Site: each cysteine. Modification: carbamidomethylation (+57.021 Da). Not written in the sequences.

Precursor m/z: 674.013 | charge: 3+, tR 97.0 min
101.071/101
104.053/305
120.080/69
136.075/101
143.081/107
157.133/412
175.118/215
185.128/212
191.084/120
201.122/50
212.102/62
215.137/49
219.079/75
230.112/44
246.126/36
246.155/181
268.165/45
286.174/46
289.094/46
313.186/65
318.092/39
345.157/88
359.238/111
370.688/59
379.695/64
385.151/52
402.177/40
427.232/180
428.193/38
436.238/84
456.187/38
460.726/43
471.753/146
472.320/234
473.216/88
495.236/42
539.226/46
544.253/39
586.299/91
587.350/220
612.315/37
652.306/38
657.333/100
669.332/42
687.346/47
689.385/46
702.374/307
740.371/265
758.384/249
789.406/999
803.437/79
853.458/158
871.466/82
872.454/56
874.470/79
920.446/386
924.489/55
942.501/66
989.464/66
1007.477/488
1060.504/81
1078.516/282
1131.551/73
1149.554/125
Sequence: AIQCLATLAASMSDDLLAR
Reliability: 0.99
Alternatives: none
Modified residues: only the fixed ones
Calculated mass: 2019.0129 Da
Intensity explained: 82%
Cleavages seen: 17 of 18
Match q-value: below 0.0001
Observed mass: 2019.017 Da
Order not fixed by the main ion series: A1-I2
Peak identities: 175.118: y1 +R; 246.155: y2 +A; 359.238: y3 +L; 472.320: y4 +L; 587.350: y5 +D; 702.374: y6 +D; 789.406: y7 +S; 920.446: y8 +M; 460.726: y8^2; 1007.477: y9 +S; 1078.516: y10 +A; 1149.554: y11 +A; 185.128: b2 +AI; 313.186: b3 +Q; 473.216: b4 +C; 586.299: b5 +L; 657.333: b6 +A; 758.384: b7 +T; 871.466: b8 +L; 942.501: b9 +A; 989.464: y9-H2O; 495.236: y9-H2O^2; 1060.504: y10-H2O; 456.187: b4-NH3; 740.371: b7-H2O; 853.458: b8-H2O; 924.489: b9-H2O; 157.133: a2; 143.081: int(AA); 191.084: int(SM-CO); 212.102: int(AAS-H2O); 215.137: int(TL); 219.079: int(SM); 230.112: int(AAS); 268.165: int(LAT-H2O); 286.174: int(LAT); 289.094: int(QC); 318.092: int(SDD); 345.157: int(CLA); 402.177: int(IQC); 101.071: Imm-Q; 104.053: Imm-M

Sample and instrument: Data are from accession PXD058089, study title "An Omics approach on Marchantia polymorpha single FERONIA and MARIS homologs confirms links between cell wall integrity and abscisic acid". Material from Marchantia polymorpha was analysed. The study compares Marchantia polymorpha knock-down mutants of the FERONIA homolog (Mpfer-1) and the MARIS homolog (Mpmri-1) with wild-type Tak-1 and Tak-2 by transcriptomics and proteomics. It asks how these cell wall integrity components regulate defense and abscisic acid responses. Experimental condition: run type: fraction series; material: thallus with rhizoids; pooled conditions: Tak-1, Tak-2, Mpfer-1, Mpmri-1; extract: strong cation exchange fractionation; fraction: SCX fraction 8. The proteins underwent trypsin digestion. Instrument: Q Exactive Plus, HCD.